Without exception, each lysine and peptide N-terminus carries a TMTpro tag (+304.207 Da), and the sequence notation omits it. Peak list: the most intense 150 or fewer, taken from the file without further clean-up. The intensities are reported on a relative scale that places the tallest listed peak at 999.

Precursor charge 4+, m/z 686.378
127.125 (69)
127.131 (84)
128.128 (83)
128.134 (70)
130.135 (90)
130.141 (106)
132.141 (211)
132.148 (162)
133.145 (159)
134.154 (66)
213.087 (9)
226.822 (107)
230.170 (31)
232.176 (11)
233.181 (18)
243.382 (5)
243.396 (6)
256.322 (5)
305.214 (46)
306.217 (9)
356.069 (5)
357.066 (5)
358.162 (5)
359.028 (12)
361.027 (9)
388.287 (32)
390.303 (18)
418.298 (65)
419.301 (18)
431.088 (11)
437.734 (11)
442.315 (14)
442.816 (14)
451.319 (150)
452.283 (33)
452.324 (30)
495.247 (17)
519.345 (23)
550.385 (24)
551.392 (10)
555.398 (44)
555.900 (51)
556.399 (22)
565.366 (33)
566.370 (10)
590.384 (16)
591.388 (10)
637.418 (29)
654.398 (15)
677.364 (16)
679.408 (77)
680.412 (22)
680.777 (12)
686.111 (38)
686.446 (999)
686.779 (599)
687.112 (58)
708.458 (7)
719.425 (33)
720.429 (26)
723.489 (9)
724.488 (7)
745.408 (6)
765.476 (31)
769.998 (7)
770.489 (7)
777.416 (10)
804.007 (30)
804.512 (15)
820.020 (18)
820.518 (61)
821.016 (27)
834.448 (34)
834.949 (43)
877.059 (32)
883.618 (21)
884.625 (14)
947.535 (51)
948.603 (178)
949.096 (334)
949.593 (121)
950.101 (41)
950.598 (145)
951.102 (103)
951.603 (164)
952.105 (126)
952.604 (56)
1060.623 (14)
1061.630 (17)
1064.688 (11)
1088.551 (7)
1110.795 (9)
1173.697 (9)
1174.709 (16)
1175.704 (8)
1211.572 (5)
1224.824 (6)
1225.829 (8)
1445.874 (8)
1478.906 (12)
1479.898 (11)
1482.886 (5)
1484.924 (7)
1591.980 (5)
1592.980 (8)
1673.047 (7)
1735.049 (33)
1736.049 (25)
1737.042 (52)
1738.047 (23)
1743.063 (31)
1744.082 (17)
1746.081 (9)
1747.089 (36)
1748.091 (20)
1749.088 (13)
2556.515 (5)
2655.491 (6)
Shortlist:
- FLNPDNDKDYFGASVK [high, 99%]
Mods: only the fixed ones; Theoretical neutral mass: 2741.4846 Da; Protein match: Adenylate cyclase (cyaA, Q6MNW4); Protein's organism: Bdellovibrio bacteriovorus
Identified fragments:
  127.125 tag reporter
  127.131 tag reporter
  128.128 tag reporter
  128.134 tag reporter
  130.135 tag reporter
  130.141 tag reporter
  132.141 tag reporter
  132.148 tag reporter
  133.145 tag reporter
  134.154 tag reporter
  305.214 intact tag
  306.217 intact tag isotope
  451.319 y(1)
  452.283 b(1)
  452.324 y(1) isotope
  550.385 y(2)
  551.392 y(2) isotope
  565.366 b(2)
  566.370 b(2) isotope
  637.418 y(3)
  679.408 b(3)
  680.412 b(3) isotope
  708.458 y(4)
  765.476 y(5)
  834.448 b(9)++
  834.949 b(9)++ isotope
  1088.551 b(14)-NH3++
Probably mixed in: ITAEIDIIKK, charge 3, m/z 686.11; its peaks: b(2) 519.345, b(3) 590.384, b(4) 719.425, y(2) 883.618, b(6) 947.535, b(7) 1060.623, b(8) 1173.697

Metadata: Taxon: Bdellovibrio bacteriovorus HD100. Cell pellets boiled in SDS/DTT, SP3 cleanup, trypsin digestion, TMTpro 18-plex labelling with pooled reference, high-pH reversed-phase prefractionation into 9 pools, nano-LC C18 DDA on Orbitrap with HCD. The sample: strain: HD100 and K-12 MG1655; material: cell pellet; genotype: wild type; medium: Ca/HEPES buffer. Digestion: trypsin. Data acquired on Orbitrap Fusion Lumos.